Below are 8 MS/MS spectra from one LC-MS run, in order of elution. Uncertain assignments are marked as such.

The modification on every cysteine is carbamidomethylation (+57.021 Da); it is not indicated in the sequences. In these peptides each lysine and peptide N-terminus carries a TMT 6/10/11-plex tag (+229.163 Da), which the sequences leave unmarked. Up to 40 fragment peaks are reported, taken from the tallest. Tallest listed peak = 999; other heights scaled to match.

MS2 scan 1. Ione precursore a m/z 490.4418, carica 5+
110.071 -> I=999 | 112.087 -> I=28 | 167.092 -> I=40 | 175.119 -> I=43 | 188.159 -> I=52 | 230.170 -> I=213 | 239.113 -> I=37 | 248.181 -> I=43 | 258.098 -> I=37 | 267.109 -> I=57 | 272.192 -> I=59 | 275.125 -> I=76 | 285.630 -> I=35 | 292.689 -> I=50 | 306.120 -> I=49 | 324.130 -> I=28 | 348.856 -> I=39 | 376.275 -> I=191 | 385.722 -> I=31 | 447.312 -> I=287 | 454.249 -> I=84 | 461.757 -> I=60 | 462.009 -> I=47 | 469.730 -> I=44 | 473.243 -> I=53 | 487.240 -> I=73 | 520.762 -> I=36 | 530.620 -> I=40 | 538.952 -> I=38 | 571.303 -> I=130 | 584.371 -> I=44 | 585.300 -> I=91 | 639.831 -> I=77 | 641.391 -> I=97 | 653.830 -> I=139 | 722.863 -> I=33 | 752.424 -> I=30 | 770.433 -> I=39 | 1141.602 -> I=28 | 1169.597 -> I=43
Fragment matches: 110.071: immonium H, 447.312: y2, 230.170: tag ion, 376.275: y1, 653.830: b10-98^2, 641.391: y4, 585.300: b9-98^2, 454.249: y6^2, 275.125: HH internal, 487.240: b7-98^2, 267.109: HE internal, 292.689: y3^2, 306.120: HEG-18 internal, 584.371: y3, 1169.597: b9-98, 770.433: y5, 348.856: y7^3, 239.113: HE-28 internal, 385.722: y5^2, 752.424: y5-18, 324.130: HEG internal, 112.087: immonium R-17
Suggested sequence: SSSRPCS(+79.97)PVHHHEGHAK (likely, 70%) / S(+79.97)SSRPCSPVHHHEGHAK (unlikely, 10%) / SSS(+79.97)RPCSPVHHHEGHAK (unlikely, 10%) / SS(+79.97)SRPCSPVHHHEGHAK (unlikely, 10%)
Positional isomers that this scan does not fully resolve.

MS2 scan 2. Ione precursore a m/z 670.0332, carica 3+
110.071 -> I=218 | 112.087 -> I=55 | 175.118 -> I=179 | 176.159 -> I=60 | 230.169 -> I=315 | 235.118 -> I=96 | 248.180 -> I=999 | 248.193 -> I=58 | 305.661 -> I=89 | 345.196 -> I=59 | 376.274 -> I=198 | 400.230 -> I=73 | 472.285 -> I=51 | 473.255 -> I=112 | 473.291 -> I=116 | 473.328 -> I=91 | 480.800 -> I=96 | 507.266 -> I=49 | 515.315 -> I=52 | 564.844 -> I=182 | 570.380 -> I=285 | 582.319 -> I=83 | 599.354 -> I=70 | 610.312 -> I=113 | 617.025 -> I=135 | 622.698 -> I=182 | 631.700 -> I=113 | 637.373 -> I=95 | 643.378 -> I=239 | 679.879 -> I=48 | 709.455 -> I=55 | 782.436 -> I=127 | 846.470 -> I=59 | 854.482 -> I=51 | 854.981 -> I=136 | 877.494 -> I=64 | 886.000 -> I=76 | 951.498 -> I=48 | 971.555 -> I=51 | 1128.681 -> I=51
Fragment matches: 230.169: tag ion, 570.380: y3, 110.071: immonium H, 376.274: y1, 564.844: y8^2, 782.436: b5-98, 480.800: y6^2, 637.373: prec-98^3, 473.328: y2, 599.354: y9-98^2, 709.455: y4-17, 112.087: immonium R-17, 515.315: b2, 472.285: y6-17^2, 1128.681: y8
Suggested sequence: ERPTS(+79.97)PAPHRPPK (confident, 98%)
Chemical formula: C80[13C]8H145N24[15N]2O25P | Backbone bonds with an ion: 6 of 12 | Stretches of unproven order: E1-R2, P3-S5, P6-A7, P8-R10

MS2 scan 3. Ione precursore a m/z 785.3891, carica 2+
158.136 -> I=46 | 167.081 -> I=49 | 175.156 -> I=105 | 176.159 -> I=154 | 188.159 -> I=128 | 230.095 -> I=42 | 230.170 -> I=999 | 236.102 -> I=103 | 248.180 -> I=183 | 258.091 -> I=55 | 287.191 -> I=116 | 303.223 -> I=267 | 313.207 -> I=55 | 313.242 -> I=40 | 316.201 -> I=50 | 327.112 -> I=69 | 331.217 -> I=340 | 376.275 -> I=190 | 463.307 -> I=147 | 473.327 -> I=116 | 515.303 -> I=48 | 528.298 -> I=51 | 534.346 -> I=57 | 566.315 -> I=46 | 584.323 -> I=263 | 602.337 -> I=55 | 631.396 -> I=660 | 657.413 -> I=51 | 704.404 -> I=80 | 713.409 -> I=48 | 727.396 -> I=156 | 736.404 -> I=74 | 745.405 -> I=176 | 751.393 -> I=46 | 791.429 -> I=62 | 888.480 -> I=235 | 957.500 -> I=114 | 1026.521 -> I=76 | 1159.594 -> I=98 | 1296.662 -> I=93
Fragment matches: 230.170: tag ion, 631.396: y4, 331.217: b1, 303.223: a1, 584.323: b4-98, 888.480: y6, 376.275: y1, 463.307: y2, 957.500: y7-98, 736.404: prec-98^2, 791.429: y5, 534.346: y3, 258.091: PC internal, 515.303: b3, 230.095: PC-28 internal
Suggested sequence: TPSS(+79.97)PCPASK (confident, 99%)
Chemical formula: C58[13C]8H111N14[15N]2O23PS | Backbone bonds with an ion: 8 of 9 | Stretches of unproven order: P2-S3

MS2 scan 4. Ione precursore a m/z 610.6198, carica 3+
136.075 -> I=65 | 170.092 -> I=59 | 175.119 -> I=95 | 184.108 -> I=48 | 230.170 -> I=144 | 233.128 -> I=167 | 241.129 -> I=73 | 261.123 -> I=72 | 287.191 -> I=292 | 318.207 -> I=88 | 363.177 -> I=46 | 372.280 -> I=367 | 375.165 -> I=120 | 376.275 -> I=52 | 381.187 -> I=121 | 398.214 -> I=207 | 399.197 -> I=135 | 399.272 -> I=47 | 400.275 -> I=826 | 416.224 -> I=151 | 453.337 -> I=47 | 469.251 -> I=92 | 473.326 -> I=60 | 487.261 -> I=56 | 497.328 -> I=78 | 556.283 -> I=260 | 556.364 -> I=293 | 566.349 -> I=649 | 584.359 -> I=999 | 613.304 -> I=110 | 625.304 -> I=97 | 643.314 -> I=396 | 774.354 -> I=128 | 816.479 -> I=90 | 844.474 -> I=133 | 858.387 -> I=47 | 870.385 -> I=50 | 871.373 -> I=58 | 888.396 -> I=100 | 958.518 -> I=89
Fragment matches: 584.359: b4, 400.275: b2, 566.349: b4-18, 643.314: y7-98, 372.280: a2, 556.364: a4, 287.191: b1, 556.283: y6-98, 398.214: y4-18, 233.128: PY-28 internal, 416.224: y4, 230.170: tag ion, 399.197: y4-17, 844.474: b6, 774.354: y8-98, 375.165: PYN internal, 888.396: y9-98, 175.119: y1, 469.251: y5-18, 816.479: a6, 958.518: b7, 497.328: b3, 261.123: PY internal, 136.075: immonium Y, 487.261: y5
Suggested sequence: GLPSPYNMSS(+79.97)APGSR (probable, 95%)
Chemical formula: C72[13C]4H122N20[15N]O27PS | Backbone bonds with an ion: 9 of 14 | Stretches of unproven order: P5-Y6, M8-S10, P12-S14

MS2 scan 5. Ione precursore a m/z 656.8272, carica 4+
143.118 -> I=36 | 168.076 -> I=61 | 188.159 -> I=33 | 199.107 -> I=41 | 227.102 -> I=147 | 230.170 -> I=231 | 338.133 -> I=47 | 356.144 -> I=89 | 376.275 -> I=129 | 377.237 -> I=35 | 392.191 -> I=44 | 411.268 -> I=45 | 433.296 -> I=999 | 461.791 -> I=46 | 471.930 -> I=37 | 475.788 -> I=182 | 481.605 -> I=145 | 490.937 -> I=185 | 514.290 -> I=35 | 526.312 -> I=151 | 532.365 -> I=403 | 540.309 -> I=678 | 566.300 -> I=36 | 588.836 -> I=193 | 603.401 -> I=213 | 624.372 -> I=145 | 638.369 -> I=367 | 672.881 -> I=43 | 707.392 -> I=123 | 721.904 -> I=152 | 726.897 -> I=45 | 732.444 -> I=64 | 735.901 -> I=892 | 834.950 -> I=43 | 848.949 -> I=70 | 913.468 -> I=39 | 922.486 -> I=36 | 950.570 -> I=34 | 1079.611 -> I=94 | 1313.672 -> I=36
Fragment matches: 433.296: y2, 540.309: b5^2, 532.365: y3, 638.369: b7^2, 230.170: tag ion, 603.401: y4, 588.836: b6^2, 475.788: b4^2, 227.102: EP internal, 376.275: y1, 1079.611: b5, 356.144: EEP internal, 732.444: y5, 338.133: EEP-18 internal, 411.268: b3^2, 672.881: b8-98^2, 199.107: EP-28 internal, 377.237: b1, 950.570: b4
Suggested sequence: FSKEEPVS(+79.97)S(+79.97)GPEEAVGK (confident, 99%)
Chemical formula: C101[13C]12H183N22[15N]3O41P2 | Backbone bonds with an ion: 11 of 16 | Stretches of unproven order: S2-K3, S8-E12

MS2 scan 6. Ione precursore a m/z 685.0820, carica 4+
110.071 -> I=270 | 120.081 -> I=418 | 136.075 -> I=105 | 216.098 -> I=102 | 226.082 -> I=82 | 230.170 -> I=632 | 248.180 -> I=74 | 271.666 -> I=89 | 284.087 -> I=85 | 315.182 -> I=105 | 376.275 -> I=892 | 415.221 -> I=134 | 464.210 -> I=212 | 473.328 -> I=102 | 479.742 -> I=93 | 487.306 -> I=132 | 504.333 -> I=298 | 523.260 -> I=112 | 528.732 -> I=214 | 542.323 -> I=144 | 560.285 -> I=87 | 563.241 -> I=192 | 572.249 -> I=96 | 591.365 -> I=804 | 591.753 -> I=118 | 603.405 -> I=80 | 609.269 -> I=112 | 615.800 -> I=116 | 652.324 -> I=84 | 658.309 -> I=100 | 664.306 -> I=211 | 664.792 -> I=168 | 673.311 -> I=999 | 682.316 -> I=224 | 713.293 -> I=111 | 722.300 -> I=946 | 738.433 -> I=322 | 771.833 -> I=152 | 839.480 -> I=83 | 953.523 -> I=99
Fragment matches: 673.311: b11-98^2, 722.300: b11^2, 376.275: y1, 591.365: y3, 230.170: tag ion, 120.081: immonium F, 738.433: y4, 504.333: y2, 528.732: b7^2, 464.210: b6^2, 563.241: b8-18^2, 664.792: b10^2, 771.833: b12^2, 542.323: b3-98, 415.221: b6-98^2, 487.306: y2-17, 591.753: b9-18^2, 615.800: b10-98^2, 523.260: b8-98^2, 713.293: b11-18^2, 315.182: b4-98^2, 216.098: NT internal, 953.523: y6, 572.249: b8^2, 479.742: b7-98^2, 271.666: b3-98^2, 839.480: y5
Suggested sequence: RSS(+79.97)SAEESGQDVLENTFSQK (possible, 50%) / RS(+79.97)SSAEESGQDVLENTFSQK (possible, 45%) / RSSS(+79.97)AEESGQDVLENTFSQK (unlikely, 5%)
Positional isomers that this scan does not fully resolve.

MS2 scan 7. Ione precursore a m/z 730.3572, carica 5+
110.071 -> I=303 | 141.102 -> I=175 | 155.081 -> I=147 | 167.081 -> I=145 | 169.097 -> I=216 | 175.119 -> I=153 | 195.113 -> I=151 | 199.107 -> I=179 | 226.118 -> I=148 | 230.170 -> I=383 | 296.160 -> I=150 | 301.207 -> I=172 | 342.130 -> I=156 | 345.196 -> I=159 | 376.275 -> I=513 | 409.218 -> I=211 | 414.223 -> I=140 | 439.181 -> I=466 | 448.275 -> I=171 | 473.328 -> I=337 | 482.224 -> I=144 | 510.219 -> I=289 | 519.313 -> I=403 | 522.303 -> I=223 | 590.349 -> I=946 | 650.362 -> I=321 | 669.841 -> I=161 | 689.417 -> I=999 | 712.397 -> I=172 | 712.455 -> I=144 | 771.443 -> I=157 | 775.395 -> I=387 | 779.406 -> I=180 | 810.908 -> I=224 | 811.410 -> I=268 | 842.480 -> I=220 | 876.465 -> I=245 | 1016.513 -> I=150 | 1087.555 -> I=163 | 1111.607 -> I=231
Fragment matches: 689.417: b5, 590.349: b4, 439.181: PPED internal, 519.313: b3, 775.395: b13^2, 230.170: tag ion, 650.362: y5, 110.071: immonium H, 510.219: PPEDA internal, 811.410: b14^2+i, 1111.607: b9, 810.908: b14^2, 522.303: y4, 169.097: AP internal, 409.218: y3, 779.406: y6, 199.107: PT internal, 141.102: AP-28 internal, 301.207: b1, 448.275: b2, 1087.555: y10-98, 669.841: y13-98^2, 342.130: PED internal, 175.119: y1, 195.113: PP internal, 1016.513: y9-98, 296.160: PPT internal, 226.118: QP internal, 155.081: PG internal
Suggested sequence: AFAAVPTSHPPEDAPAQPPTPGPAAS(+79.97)PEQLSFR (confident, 99%)
Chemical formula: C158[13C]4H245N41[15N]O52P | Backbone bonds with an ion: 13 of 32 | Stretches of unproven order: P6-H9, P10-D13, P15-P27, S31-F32

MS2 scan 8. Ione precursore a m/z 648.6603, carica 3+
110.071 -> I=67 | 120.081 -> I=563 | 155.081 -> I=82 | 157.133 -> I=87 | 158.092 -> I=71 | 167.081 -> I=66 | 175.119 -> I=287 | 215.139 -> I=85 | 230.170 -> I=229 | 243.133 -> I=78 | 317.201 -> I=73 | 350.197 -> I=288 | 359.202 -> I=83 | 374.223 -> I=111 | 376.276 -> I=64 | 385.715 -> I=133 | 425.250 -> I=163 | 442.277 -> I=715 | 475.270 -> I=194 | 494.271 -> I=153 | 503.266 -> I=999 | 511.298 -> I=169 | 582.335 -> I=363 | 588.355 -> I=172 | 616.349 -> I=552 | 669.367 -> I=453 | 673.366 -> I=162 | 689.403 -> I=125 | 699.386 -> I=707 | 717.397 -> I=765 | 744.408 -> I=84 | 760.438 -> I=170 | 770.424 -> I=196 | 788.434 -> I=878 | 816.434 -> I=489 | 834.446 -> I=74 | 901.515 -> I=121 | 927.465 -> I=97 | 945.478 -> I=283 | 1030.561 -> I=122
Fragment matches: 503.266: b3, 788.434: b6, 717.397: b5, 442.277: y4, 699.386: b5-18, 120.081: immonium F, 616.349: b4, 816.434: y8-98, 669.367: y7-98, 582.335: y6-98, 175.119: y1, 945.478: y9-98, 230.170: tag ion, 770.424: b6-18, 475.270: a3, 588.355: a4, 760.438: a6, 511.298: y5-98, 425.250: y4-17, 689.403: a5, 1030.561: b8, 901.515: b7, 374.223: b2, 215.139: LT internal, 155.081: PG internal, 243.133: EL internal, 317.201: b1, 158.092: y1-17
Suggested sequence: SGELTALEFSAS(+79.97)PGLR (confident, 99%)
Chemical formula: C79[13C]4H136N20[15N]O30P | Backbone bonds with an ion: 10 of 15 | Stretches of unproven order: F9-S12, P13-L15

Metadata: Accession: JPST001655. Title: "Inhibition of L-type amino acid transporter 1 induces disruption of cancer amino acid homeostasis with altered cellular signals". The sample comes from Homo sapiens. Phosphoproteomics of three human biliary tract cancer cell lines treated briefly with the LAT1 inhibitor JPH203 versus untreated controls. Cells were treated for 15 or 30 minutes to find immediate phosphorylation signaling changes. The protease used was trypsin. Mass spectrometer: Q Exactive.